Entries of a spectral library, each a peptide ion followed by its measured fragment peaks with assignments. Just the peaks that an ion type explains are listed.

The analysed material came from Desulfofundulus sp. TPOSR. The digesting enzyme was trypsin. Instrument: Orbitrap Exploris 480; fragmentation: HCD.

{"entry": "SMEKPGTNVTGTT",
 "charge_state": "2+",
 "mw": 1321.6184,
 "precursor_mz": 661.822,
 "peaks": [[191.086, 100.0, "a2"], [260.126, 62.1, "y3-H2O"], [944.460, 60.5, "b9"], [219.082, 56.7, "b2"], [240.138, 56.3, "VTG-H2O internal"], [469.245, 54.3, "PGTNV internal"], [653.320, 51.9, "prec-NH3²⁺"], [1045.491, 45.0, "b10"], [847.428, 44.0, "y9"], [221.114, 41.9, "y2"], [120.067, 37.9, "y1"], [348.124, 36.4, "b3"], [1102.534, 34.4, "b11"], [203.104, 33.6, "y2-H2O"], [361.177, 31.7, "y4-H2O"], [830.413, 26.3, "y9-NH3"], [845.384, 24.9, "b8"], [975.513, 22.5, "y10"], [523.261, 21.0, "b10²⁺"], [258.147, 20.9, "VTG internal"], [476.224, 20.9, "b4"]]}
Confidence: 0.99

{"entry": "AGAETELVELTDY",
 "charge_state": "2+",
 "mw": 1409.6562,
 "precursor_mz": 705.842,
 "peaks": [[182.082, 100.0, "y1"], [297.109, 75.9, "y2"], [217.083, 54.4, "TD internal"], [136.077, 51.6, "imm. Y"], [672.324, 43.6, "b7"], [900.439, 38.6, "b9"], [771.391, 37.7, "b8"], [398.158, 24.2, "y3"], [541.223, 24.0, "b6-H2O"], [344.184, 23.1, "TEL internal"], [215.140, 22.3, "LT internal"], [640.294, 22.2, "y5"], [559.235, 21.4, "b6"], [329.148, 20.5, "b4"], [229.121, 19.7, "VE internal"], [654.311, 18.9, "b7-H2O"], [243.136, 18.4, "EL internal"], [753.376, 18.4, "b8-H2O"], [197.130, 17.2, "LT-H2O internal"], [189.089, 17.1, "TD-CO internal"], [200.104, 16.6, "b3"], [231.100, 14.2, "ET internal"], [882.433, 13.9, "b9-H2O"], [279.099, 11.4, "y2-H2O"], [129.066, 11.3, "b2"], [412.181, 11.1, "b5-H2O"], [102.056, 10.5, "imm. E"], [258.112, 10.3, "GAE internal"], [213.086, 9.8, "ET-H2O internal"]]}
Confidence: 0.99

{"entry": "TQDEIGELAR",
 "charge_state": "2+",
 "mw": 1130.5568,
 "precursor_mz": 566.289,
 "peaks": [[902.463, 100.0, "y8"], [545.307, 59.7, "y5"], [658.393, 29.4, "y6"], [230.115, 27.9, "b2"], [787.435, 25.9, "y7"], [1013.497, 11.7, "y9-NH3"], [345.142, 10.3, "b3"], [506.760, 8.4, "y9-H2O²⁺"], [474.187, 7.8, "b4"], [175.120, 7.5, "y1"], [359.241, 7.0, "y3"], [202.120, 4.6, "a2"], [244.095, 3.8, "QD internal"], [212.105, 3.8, "b2-H2O"], [769.430, 3.2, "y7-H2O"], [328.115, 3.1, "b3-NH3"], [246.158, 3.1, "y2"], [102.056, 3.0, "imm. E"], [101.071, 2.8, "imm. Q"], [488.285, 2.8, "y4"], [327.132, 2.5, "b3-H2O"], [456.174, 2.5, "b4-H2O"], [457.160, 2.4, "b4-NH3"], [243.136, 2.3, "EI internal"], [1030.520, 2.2, "y9"], [557.780, 2.1, "prec-NH3²⁺"]]}
Confidence: 0.99

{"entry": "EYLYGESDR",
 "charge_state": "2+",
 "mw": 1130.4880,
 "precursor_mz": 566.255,
 "peaks": [[726.309, 100.0, "y6"], [563.245, 86.1, "y5"], [265.120, 54.7, "a2"], [839.395, 54.5, "y7"], [136.077, 48.8, "imm. Y"], [293.115, 34.1, "b2"], [175.120, 27.8, "y1"], [102.056, 17.7, "a1"], [377.180, 15.0, "y3"], [388.189, 8.9, "b3-H2O"], [275.105, 7.2, "b2-H2O"], [506.224, 6.0, "y4"]]}
Confidence: 0.99